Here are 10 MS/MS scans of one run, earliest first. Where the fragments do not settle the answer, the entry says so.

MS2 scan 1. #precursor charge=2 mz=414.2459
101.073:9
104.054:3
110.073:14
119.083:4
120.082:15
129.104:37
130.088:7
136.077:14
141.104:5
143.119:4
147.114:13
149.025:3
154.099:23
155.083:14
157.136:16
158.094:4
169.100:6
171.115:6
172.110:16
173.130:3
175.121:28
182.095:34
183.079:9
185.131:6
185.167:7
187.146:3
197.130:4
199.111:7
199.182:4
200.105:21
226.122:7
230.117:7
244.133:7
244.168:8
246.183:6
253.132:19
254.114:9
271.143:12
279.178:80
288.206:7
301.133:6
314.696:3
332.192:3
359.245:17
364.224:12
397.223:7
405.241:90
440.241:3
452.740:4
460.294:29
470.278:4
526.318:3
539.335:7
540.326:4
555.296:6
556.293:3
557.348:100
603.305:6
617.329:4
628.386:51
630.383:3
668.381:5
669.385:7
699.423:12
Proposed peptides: {"QAAPTALR": 0.99}
Modified residues: none
Stretches of unproven order: none
Fragment annotation: 557.35 y(5), 405.24 precursor-H2O++, 279.18 y(5)++, 628.39 y(6), 182.10 b(2)-H2O, 460.29 y(4), 175.12 y(1), 200.11 b(2), 253.13 b(3)-H2O, 359.25 y(3), 157.14 internal-AL-CO, 172.11 a(2), 699.42 y(7), 271.14 b(3), 254.11 b(3)-NH3, 101.07 a(1), 183.08 b(2)-NH3, 199.11 internal-PT, 539.34 y(5)-H2O, 288.21 y(2), 169.10 internal-AP, 171.12 internal-PT-CO, 185.13 internal-AL, 141.10 internal-AP-CO, 158.09 y(1)-NH3, 540.33 y(5)-NH3, 314.70 y(6)++

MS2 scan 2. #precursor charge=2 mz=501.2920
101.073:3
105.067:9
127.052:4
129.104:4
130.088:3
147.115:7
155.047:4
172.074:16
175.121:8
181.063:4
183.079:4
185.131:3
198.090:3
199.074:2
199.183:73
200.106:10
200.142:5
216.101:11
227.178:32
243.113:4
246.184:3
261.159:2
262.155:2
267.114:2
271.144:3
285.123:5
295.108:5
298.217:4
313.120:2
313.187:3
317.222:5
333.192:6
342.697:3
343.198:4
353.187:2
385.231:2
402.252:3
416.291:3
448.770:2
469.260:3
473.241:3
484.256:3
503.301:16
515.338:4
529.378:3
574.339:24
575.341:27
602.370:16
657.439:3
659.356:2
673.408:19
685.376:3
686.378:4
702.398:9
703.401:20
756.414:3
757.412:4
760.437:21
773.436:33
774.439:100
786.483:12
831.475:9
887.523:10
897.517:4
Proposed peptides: {"SQEQLVAVK": 0.90}
Modified residues: none
Stretches of unproven order: S1-Q2
Fragment annotation: 786.48 y(7), 216.10 b(2), 147.12 y(1), 317.22 y(3), 129.10 y(1)-H2O, 897.52 y(8)-NH3, 657.44 y(6), 130.09 y(1)-NH3, 198.09 b(2)-H2O, 101.07 Q immonium, 529.38 y(5), 246.18 y(2), 416.29 y(4), 448.77 y(8)-H2O++, 199.07 b(2)-NH3, 385.23 y(7)-NH3++

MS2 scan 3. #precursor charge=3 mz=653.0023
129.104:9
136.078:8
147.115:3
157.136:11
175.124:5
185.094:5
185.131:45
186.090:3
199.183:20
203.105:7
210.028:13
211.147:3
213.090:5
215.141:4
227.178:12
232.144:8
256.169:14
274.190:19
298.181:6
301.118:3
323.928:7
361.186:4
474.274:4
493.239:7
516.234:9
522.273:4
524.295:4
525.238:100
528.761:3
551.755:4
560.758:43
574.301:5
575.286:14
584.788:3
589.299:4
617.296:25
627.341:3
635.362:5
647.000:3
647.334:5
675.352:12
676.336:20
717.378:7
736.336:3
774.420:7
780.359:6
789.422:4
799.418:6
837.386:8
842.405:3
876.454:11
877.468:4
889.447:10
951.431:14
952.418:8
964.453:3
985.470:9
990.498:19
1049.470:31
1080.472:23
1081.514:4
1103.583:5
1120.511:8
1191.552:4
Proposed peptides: {"KN(-nh3)GQLKDNAESLTGEDVR": 0.20, "KNGQ(-nh3)LKDNAESLTGEDVR": 0.10, "KNGQLKDN(-nh3)AESLTGEDVR": 0.05}
Fragment annotation (best match): 676.34 y(6), 274.19 y(2), 575.29 y(5), 876.45 y(8), 635.36 b(6)-NH3, 175.12 y(1), 647.33 precursor-H2O+++ 13C, 789.42 y(7), 524.30 b(5), 584.79 b(11)++, 842.41 b(16)++, 647.00 precursor-H2O+++

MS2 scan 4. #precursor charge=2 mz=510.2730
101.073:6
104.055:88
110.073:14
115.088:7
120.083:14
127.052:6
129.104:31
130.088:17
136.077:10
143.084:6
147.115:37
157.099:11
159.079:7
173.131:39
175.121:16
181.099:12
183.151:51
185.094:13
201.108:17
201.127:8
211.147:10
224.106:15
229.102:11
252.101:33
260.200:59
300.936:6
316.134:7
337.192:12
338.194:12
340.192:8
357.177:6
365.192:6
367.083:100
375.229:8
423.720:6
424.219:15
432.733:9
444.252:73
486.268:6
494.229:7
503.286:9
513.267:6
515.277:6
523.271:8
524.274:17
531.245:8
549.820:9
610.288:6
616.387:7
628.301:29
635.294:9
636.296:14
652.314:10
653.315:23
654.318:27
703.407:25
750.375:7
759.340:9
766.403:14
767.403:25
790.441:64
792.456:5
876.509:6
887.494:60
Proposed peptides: {"MPSSLQDIK with an M+1 precursor": 0.99}
Modified residues: none
Protein match: Veg family protein (KII88_09510, A0AB35G1I4)
Stretches of unproven order: S4-L5
Fragment annotation: 104.06 M immonium, 444.25 y(8)++, 790.44 y(7), 887.49 y(8), 260.20 y(2), 147.12 y(1), 129.10 y(1)-H2O, 628.30 internal-PSSLQD, 703.41 y(6), 201.11 a(2), 130.09 y(1)-NH3, 229.10 b(2), 503.29 y(4), 759.34 b(7), 375.23 y(3), 316.13 b(3), 486.27 y(4)-NH3, 101.07 Q immonium

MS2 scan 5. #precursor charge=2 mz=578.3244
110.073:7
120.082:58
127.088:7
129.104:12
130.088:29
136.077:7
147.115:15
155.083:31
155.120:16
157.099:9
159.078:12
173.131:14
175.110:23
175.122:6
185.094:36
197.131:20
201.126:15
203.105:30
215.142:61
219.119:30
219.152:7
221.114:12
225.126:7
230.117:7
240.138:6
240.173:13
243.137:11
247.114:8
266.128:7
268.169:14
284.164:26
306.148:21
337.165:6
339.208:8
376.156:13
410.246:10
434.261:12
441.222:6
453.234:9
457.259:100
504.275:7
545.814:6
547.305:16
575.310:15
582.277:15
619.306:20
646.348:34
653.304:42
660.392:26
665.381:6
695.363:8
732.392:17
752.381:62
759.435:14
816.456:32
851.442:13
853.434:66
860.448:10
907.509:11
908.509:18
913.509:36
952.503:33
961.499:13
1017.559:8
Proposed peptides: {"ELPGIAAIS(fo)EK": 0.85}
Modified residues: formylation on S9
Stretches of unproven order: E1-L2, I8-E10
Fragment annotation: 457.26 y(9)++, 215.14 a(2), 913.51 y(9), 646.35 y(6), 816.46 y(8), 130.09 y(1)-NH3, 575.31 y(5), 147.12 y(1), 268.17 internal-LPG, 759.44 y(7), 129.10 y(1)-H2O, 243.14 b(2), 410.25 internal-PGIAA, 339.21 internal-PGIA, 504.28 y(4), 225.13 b(2)-H2O

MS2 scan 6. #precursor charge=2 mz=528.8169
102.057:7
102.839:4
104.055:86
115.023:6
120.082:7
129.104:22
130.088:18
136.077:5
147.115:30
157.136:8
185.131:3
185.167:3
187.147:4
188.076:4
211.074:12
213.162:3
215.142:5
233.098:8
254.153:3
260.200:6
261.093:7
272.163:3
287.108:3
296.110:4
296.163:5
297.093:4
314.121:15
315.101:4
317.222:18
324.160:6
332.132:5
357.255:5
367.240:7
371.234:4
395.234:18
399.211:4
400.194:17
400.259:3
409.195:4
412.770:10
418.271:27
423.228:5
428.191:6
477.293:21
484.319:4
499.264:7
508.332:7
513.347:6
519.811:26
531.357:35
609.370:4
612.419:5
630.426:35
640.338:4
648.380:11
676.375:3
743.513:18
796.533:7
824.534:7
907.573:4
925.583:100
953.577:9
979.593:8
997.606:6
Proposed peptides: unidentified

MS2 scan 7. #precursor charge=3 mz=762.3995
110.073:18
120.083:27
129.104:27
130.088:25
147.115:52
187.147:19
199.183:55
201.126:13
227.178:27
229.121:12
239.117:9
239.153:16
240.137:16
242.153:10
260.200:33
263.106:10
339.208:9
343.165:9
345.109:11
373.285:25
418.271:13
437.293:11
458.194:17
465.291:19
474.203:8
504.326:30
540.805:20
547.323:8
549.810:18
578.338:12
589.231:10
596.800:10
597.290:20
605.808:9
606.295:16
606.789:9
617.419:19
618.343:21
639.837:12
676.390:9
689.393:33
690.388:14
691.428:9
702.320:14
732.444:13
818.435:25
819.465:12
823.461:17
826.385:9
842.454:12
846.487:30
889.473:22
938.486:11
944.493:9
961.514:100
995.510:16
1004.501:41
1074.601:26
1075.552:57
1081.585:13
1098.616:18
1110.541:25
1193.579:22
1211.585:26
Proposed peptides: not identified

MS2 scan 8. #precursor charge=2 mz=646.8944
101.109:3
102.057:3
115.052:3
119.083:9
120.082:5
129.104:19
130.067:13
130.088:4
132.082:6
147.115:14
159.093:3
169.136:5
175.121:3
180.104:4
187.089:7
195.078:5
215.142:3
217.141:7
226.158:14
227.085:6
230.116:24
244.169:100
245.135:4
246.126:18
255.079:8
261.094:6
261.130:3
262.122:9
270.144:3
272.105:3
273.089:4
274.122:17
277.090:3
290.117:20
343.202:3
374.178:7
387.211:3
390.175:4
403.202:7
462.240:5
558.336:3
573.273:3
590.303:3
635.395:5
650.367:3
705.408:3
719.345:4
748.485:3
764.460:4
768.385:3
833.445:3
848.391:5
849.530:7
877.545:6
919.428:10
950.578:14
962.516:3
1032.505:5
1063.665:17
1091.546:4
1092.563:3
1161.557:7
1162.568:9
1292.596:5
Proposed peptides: {"TQLTTLYLALR": 0.85}
Modified residues: none
Stretches of unproven order: T1-Q2, Y7-L10
Fragment annotation: 230.12 b(2), 1063.67 y(9), 950.58 y(8), 849.53 y(7), 635.40 y(5), 343.20 b(3), 748.49 y(6), 175.12 y(1)

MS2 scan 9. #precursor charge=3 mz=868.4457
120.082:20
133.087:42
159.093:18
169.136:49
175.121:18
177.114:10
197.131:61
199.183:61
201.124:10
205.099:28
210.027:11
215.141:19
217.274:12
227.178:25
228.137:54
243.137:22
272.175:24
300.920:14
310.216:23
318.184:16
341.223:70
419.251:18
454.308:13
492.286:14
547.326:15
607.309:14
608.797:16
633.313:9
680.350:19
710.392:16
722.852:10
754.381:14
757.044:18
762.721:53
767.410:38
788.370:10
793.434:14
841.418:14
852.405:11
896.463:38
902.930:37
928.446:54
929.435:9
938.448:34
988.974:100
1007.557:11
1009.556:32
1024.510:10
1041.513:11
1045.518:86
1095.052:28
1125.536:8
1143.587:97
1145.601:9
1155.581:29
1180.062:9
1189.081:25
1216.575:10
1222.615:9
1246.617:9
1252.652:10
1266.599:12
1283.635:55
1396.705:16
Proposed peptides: {"FGLPVITATQMLDSMEENPRPTR": 0.90}
Modified residues: none
Stretches of unproven order: F1-G2, L12-D13, S14-T22
Fragment annotation: 988.97 y(17)++, 1143.59 y(20)++, 1045.52 y(18)++, 762.72 y(20)+++, 902.93 y(15)++, 938.45 y(16)++, 1155.58 b(21)-H2O++, 1095.05 y(19)++, 205.10 b(2), 310.22 internal-LPV, 120.08 F immonium, 175.12 y(1), 608.80 y(10)++, 318.18 b(3), 852.41 y(14)++, 722.85 y(12)++, 788.37 y(13)++, 1216.58 y(10), 929.44 y(16)-H2O++

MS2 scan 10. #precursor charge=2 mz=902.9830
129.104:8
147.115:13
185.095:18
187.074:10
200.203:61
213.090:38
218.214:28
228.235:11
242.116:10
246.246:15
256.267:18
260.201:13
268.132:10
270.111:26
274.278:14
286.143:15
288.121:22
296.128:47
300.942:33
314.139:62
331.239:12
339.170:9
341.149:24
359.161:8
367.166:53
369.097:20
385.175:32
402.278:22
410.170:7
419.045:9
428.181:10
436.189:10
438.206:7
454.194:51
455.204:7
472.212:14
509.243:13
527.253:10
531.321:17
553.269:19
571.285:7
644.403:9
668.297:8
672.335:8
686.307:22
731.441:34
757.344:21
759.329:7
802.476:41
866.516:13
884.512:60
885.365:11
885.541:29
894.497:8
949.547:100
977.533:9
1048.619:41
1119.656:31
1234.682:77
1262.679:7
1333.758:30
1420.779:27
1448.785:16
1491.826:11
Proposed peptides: {"(+26)-DATASVDAVFASIEAALK": 0.85}
Modified residues: an acetaldehyde adduct on the N-terminus
Protein match: DNA-binding protein HU (KII88_07705, A0AB35G0M5)
Stretches of unproven order: D1-A2
Fragment annotation: 949.55 y(9), 1234.68 y(12), 314.14 b(3), 367.17 b(4)-H2O, 454.19 b(5)-H2O, 296.13 b(3)-H2O, 1048.62 y(10), 802.48 y(8), 213.09 b(2), 731.44 y(7), 385.18 b(4), 1119.66 y(11), 1333.76 y(13), 1420.78 y(14), 402.28 y(4), 686.31 b(7), 757.34 b(8), 553.27 b(6)-H2O, 185.10 a(2), 531.32 y(5), 286.14 a(3), 472.21 b(5), 147.12 y(1), 260.20 y(2), 331.24 y(3), 1491.83 y(15), 187.07 internal-DA, 644.40 y(6), 129.10 y(1)-H2O, 668.30 b(7)-H2O, 571.29 b(6)

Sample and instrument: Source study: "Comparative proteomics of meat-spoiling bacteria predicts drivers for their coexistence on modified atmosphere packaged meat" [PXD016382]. The sample: material: bacterial cells; medium: meat simulation medium; time: exponential growth phase. Digested with trypsin. Acquisition details: instrument Q Exactive HF-X, fragmentation HCD.